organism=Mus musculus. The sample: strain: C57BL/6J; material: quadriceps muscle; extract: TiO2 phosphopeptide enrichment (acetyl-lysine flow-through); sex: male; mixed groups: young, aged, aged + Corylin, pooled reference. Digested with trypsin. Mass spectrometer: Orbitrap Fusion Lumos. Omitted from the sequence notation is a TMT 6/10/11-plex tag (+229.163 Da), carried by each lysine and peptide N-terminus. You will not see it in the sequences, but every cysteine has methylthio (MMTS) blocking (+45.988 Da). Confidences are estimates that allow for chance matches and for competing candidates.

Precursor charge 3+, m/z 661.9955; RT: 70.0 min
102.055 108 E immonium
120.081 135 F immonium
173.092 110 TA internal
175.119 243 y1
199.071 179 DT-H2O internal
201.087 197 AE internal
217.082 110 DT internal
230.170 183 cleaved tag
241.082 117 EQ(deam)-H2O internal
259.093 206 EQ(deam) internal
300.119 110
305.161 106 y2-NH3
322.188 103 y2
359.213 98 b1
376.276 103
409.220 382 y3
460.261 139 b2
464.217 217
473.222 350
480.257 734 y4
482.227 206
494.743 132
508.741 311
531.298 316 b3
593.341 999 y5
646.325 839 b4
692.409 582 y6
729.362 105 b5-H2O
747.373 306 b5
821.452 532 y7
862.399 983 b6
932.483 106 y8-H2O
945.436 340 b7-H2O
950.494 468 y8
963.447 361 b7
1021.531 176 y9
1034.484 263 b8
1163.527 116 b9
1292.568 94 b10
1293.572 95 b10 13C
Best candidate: ETADTDTAEQ(deam)VIASFR
Probability: 99%
Molecular formula: C81[13C]4H135N20[15N]O33; Calculated monoisotopic mass: 1982.9636 Da; Mass error: +0.6 ppm; Share of listed intensity explained: 87%; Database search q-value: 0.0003; From protein: Alpha-actinin-2 (Actn2, Q9JI91); Species: Mus musculus; Neutral mass: 1982.965 Da